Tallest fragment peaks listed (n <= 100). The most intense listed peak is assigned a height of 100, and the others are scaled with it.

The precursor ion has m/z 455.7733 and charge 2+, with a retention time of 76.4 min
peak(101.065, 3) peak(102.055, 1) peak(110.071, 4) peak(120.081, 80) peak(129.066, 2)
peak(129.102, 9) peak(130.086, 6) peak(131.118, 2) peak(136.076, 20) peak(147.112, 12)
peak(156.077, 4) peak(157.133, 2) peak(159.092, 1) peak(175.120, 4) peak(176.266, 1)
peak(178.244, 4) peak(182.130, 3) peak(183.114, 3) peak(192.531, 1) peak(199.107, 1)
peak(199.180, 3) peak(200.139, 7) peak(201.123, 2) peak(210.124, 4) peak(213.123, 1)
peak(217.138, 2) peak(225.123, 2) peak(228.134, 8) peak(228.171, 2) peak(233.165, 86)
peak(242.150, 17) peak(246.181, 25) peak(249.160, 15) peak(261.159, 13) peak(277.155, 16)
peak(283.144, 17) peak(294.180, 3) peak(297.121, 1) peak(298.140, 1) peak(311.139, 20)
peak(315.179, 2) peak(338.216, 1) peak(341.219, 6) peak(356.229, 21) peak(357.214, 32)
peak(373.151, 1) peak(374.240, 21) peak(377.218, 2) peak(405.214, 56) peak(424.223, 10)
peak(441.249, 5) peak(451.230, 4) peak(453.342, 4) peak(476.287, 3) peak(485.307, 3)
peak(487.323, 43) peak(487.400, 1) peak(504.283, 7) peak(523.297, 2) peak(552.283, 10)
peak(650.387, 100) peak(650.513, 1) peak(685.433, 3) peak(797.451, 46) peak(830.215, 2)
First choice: LFYLQVK
Certainty: 0.99
Next best: nothing close
Explained intensity: 89% | Residues the ladder does not order: none
Ion assignments: 650.387: y5; 233.165: a2; 120.081: F immonium; 405.214: int YLQ; 797.451: y6; 487.323: y4; 357.214: y3-NH3; 246.181: y2; 374.240: y3; 356.229: y3-H2O; 136.076: Y immonium; 311.139: int FY; 283.144: int FY-CO; 242.150: int LQ; 277.155: int YL; 249.160: int YL-CO; 261.159: b2; 147.112: y1; 424.223: b3; 552.283: int FYLQ; 129.102: y1-H2O; 228.134: int QV; 200.139: int QV-CO; 504.283: int YLQV; 130.086: y1-NH3; 341.219: int LQV; 228.171: y2-H2O

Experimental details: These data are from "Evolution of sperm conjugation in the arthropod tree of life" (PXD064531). Recorded for this sample: organism: Cuerna striata; material: spermatostyles (pooled from several males); extract: SDS-PAGE gel slice, in-gel tryptic digest; fraction: gel slice 3. The protease here was trypsin. The data come from Orbitrap Fusion Lumos.